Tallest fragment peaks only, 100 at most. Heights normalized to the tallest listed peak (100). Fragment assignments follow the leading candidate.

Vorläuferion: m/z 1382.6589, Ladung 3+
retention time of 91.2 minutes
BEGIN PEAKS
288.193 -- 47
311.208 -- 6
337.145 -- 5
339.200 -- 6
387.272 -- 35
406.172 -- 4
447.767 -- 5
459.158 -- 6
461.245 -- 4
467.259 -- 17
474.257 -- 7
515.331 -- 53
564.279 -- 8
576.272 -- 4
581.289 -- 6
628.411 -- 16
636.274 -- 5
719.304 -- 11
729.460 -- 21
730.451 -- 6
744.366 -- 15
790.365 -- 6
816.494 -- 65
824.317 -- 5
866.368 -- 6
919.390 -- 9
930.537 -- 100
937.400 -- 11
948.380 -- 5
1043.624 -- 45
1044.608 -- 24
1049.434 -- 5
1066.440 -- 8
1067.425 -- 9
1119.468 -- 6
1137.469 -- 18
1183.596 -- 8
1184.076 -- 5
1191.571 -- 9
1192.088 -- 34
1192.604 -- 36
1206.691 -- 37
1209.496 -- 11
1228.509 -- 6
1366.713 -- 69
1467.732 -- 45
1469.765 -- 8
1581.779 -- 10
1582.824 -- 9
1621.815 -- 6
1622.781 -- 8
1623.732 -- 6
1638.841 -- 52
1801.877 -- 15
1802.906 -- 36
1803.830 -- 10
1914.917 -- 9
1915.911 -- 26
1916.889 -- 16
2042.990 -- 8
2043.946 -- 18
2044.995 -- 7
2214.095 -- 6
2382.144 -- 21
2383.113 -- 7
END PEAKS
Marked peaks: 387.272 -> y3 | 515.331 -> y4 | 628.411 -> y5 | 729.460 -> y6 | 816.494 -> y7 | 930.537 -> y8 | 1043.624 -> y9 | 1206.691 -> y10 | 1366.713 -> y11 | 1581.779 -> y13 | 1638.841 -> y14 | 1801.877 -> y15 | 1915.911 -> y16 | 2214.095 -> y19 | 2382.144 -> y21 | 636.274 -> b5 | 866.368 -> b7 | 937.400 -> b8 | 1066.440 -> b9 | 1137.469 -> b10 | 1621.815 -> y14-NH3 | 719.304 -> b6-H2O | 919.390 -> b8-H2O | 1119.468 -> b10-H2O | 339.200 -> int. PAGL | 406.172 -> int. QNY | 467.259 -> int. PAGLQ
Suggested sequence: FIEDMTEAEAAQQAGATPAGLQNYGNTC[Carbamidomethyl]YLNSTLQVLR, almost certain, 99%
Modified residues: carbamidomethylation on C28; Elemental formula: C177H277N49O62S2; Theoretical neutral mass: 4144.9470 Da; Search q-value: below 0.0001; Source protein: Ubiquitin carboxyl-terminal hydrolase (SMACR_06800, A0A8S8ZPZ3); Protein positions: 91-128; Residues the ladder does not order: F1-M5, T6-E7, A11-T17, P18-A19, G20-Q22, N26-T27, V36-R38

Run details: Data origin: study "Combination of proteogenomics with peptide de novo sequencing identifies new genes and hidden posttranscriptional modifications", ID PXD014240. Organism(s): Sordaria macrospora. Experimental condition: strain: R19027 (wild type); genotype: wild type; genome: PRJNA391581; material: mycelium; time: 7 days; medium: BMM liquid medium; method: trypsin digestion, pH 8. Enzyme: trypsin.